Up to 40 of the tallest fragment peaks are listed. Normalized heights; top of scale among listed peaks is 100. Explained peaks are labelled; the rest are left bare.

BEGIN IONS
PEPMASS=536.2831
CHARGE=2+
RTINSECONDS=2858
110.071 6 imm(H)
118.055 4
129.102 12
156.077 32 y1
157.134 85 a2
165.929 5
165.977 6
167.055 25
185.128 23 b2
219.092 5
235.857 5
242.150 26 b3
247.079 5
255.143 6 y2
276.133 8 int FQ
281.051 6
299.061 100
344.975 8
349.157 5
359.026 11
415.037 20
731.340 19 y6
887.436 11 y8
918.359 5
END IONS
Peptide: AIGVSNFQVH - 99%
PTMs: none
Precursor error: +0.7 ppm
Intensity explained: 49%
Peptide ends: one end was not made by the enzyme
Order not shown by the fragments: A1-I2, S5-Q8

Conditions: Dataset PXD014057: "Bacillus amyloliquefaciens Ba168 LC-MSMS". Source species: Bacillus amyloliquefaciens. Shotgun proteomic profiling of the secreted proteins of the biocontrol strain Bacillus amyloliquefaciens Ba168 to identify antimicrobial proteins active against apple blue mold (Penicillium expansum). A single culture supernatant protein sample was analysed; no comparative groups. Conditions of this sample: strain: Ba168 (CGMCC 6462); material: culture supernatant proteins; medium: inorganic nitrogen medium (glucose, ammonium sulfate); time: 72 h; extract: ammonium sulfate precipitate, tryptic digest. Digest: trypsin. The instrument used was Q Exactive.